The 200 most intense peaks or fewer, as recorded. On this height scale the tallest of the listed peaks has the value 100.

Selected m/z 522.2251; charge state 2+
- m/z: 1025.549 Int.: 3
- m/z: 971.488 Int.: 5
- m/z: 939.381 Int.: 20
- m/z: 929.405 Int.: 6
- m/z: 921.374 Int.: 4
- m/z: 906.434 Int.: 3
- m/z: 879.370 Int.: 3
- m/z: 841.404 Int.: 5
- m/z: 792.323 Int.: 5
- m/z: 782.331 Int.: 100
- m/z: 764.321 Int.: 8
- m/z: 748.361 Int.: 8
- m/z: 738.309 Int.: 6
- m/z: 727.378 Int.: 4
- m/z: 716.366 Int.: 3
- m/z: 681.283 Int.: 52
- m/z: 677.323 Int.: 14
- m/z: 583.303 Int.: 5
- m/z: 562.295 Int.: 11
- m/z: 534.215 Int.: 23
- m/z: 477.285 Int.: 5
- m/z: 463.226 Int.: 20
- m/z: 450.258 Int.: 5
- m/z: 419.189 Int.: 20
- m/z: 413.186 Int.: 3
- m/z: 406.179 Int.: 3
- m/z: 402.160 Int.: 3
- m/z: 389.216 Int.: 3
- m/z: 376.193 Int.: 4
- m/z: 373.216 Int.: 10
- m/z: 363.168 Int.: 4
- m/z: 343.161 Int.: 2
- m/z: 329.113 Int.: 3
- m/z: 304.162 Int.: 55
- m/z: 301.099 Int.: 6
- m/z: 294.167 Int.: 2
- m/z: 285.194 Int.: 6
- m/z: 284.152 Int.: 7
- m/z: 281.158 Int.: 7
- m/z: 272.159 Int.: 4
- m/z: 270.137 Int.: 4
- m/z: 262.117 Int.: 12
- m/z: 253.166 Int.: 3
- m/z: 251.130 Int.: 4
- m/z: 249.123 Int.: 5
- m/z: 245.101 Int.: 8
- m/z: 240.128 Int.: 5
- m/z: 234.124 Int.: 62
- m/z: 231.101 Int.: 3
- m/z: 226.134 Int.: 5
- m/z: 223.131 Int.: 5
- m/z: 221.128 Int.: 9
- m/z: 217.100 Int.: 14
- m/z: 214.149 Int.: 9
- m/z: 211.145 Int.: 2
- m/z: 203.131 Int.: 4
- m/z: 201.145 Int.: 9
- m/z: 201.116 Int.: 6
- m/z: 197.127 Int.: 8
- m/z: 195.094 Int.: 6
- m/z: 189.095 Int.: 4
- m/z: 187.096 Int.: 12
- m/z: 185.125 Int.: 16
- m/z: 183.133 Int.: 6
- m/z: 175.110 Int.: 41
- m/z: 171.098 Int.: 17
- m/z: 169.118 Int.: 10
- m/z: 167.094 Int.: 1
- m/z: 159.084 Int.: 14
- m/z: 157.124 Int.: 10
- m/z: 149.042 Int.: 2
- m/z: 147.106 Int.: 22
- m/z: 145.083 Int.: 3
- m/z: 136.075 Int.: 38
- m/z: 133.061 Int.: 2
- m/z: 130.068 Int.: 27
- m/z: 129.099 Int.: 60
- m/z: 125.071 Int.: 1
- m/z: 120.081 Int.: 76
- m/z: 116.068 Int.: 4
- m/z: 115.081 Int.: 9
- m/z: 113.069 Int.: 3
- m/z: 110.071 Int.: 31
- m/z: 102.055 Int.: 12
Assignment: NFTFDDER, almost certain, 99%
Formula: C45H62N12O17 | Mass error: +0.1 ppm | Intensity explained: 41% | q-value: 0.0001 | Neutral mass: 1042.436 Da | Order taken from the database: E7-R8
Annotated peaks: 102.055 Imm-E, 120.081 Imm-F, 234.124 a2, 262.117 b2, 304.162 y2, 363.168 b3, 402.160 y3-NH3, 419.189 y3, 534.215 y4, 681.283 y5, 764.321 y6-H2O, 782.331 y6, 929.405 y7

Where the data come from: Peptides were generated by digestion with trypsin.